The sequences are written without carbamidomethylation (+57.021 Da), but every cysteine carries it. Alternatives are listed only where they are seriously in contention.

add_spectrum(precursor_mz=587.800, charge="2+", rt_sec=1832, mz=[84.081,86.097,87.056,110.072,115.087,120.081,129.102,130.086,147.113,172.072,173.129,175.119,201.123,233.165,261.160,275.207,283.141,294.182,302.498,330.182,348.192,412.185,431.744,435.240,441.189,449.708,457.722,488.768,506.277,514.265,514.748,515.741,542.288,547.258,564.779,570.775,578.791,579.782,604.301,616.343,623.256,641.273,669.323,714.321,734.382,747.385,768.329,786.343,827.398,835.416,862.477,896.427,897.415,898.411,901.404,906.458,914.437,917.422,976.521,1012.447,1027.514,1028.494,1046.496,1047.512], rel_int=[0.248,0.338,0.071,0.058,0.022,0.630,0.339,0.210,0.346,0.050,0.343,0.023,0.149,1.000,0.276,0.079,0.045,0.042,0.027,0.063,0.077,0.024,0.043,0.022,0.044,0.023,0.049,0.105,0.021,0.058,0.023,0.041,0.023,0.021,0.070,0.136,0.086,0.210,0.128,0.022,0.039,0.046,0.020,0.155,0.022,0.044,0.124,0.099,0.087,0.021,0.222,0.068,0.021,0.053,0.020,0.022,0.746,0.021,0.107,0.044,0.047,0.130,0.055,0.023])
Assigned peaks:
ion	m/z
y1 +K	147.11
y2 +K	275.21
y3 +C	435.24
y4 +A	506.28
y6 +GE[+21.9819]	714.32
y7 +L	827.40
y8 +S	914.44
y8^2+	457.72
y9 +I	1027.51
y9^2+	514.27
b2 +FI	261.16
b3 +S	348.19
b6 +LGE[+21.9819]	669.32
b9 +ACK	1028.49
b9^2+	514.75
y1-H2O	129.10
y1-NH3	130.09
y8-H2O	896.43
y8-NH3	897.42
b3-H2O	330.18
a2	233.17
precursor-H2O^2+	578.79
int IS-CO	173.13
int IS	201.12
imm(K-NH3)	84.08
imm(L/I)	86.10
imm(F)	120.08
Possible peptides:
1. FISLGEACKK, carrying a sodium ion in place of a proton (+21.982 Da) at an undetermined site	fairly confident
Source protein: Complement C3 (C3, P01024)
Species: Homo sapiens
Neutral mass: 1173.585 Da

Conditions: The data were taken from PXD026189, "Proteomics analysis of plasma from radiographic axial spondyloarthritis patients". Species of origin: Homo sapiens. Sample conditions: material: depleted plasma; time: baseline; treatment: none (pre-treatment); clinical group: axial spondyloarthritis, responder. The digest was prepared with trypsin. Spectra were acquired on Q Exactive HF.